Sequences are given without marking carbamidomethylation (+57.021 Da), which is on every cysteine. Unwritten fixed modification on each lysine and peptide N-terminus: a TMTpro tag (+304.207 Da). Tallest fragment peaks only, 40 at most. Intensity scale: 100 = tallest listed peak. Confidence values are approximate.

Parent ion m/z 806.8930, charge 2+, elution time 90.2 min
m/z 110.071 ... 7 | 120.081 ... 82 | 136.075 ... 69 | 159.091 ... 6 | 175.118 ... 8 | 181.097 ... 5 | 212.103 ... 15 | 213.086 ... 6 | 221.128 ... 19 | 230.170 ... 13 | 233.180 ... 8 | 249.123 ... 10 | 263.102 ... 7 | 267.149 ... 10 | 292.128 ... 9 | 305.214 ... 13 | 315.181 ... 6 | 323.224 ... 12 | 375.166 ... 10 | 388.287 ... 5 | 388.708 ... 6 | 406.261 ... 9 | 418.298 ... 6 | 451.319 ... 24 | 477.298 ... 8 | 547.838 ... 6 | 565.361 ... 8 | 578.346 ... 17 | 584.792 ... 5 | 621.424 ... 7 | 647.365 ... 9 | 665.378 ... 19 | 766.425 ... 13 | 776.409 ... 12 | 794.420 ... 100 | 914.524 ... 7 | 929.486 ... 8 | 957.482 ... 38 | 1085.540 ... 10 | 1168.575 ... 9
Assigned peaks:
406.261: b1+
477.298: b2+
578.346: b3+
665.378: b4+
794.420: b5+
957.482: b6+
1085.540: b7+
263.102: y2-NH3+
647.365: b4-H2O+
776.409: b5-H2O+
1168.575: b8-H2O+
766.425: a5+
929.486: a6+
221.128: TF-CO internal
249.123: TF internal
292.128: YQ internal
120.081: imm F
136.075: imm Y
305.214: tag ion
Ranked matches:
#1 TATSEYQTFFN 99%
Calculated mass: 1611.7741 Da
Error: -1.7 ppm
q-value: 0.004
Source protein: Prothrombin (F2, P00734)
Residues: 315-325
Species: Homo sapiens
Neutral mass: 1611.771 Da
Residues the ladder does not order: T8-N11

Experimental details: The sample was obtained from Homo sapiens. Protease used: trypsin. Tandem mass spectra were obtained on Orbitrap Exploris 480 by means of HCD fragmentation.